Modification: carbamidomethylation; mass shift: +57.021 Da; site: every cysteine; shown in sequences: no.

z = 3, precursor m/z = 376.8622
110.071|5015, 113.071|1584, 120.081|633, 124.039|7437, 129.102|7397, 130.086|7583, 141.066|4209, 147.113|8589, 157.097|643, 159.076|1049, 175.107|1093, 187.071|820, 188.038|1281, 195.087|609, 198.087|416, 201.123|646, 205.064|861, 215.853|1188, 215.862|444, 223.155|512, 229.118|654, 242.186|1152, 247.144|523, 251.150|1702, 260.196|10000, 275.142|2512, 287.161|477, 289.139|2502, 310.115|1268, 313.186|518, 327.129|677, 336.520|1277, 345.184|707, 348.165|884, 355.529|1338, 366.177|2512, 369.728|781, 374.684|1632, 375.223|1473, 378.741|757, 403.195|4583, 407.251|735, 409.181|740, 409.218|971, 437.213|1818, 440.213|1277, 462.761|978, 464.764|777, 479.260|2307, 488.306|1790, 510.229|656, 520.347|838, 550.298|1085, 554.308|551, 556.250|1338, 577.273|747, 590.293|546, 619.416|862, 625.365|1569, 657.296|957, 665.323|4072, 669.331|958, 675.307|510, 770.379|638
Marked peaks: y1 147.11, y2 260.20, y3 375.22, y4 488.31, y5 625.37, y5++ 313.19, y6++ 369.73, y8++ 462.76, b2 205.06, y1-H2O 129.10, y1-NH3 130.09, y2-H2O 242.19, b2-CH4SO 141.07, b3-CH4SO 198.09, b4-CH4SO 327.13, b5-CH4SO 440.21, b6-CH4SO 577.27, precursor-CH4SO+++ 355.53, internal-HLD 366.18, internal-GELH 437.21, internal-LHLD 479.26, imm H 110.07
Sequences that fit:
#1 GM[Oxidation]GELHLDIK, 99%
Modifications: oxidation on M2 | Elemental formula: C48H81N13O16S | Theoretical neutral mass: 1127.5645 Da | Precursor error: +0.2 ppm | Matched intensity: 54% | Backbone bonds with an ion: 7 of 9 | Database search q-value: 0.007 | Residues whose order the peaks leave open: G1-M2, G3-E4

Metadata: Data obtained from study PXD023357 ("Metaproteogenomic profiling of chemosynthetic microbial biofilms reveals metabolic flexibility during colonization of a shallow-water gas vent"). Conditions of this sample: organism: microbial mat metagenome (Epsilon- and Gammaproteobacteria); material: filamentous microbial biofilm; setting: shallow-water marine gas vent, about 3 m depth; extract: total protein, Laemmli buffer and urea, in-gel trypsin digest; method: label-free nanoLC-MS/MS, C18, Q Exactive HF, data-dependent acquisition. For digestion, trypsin was used.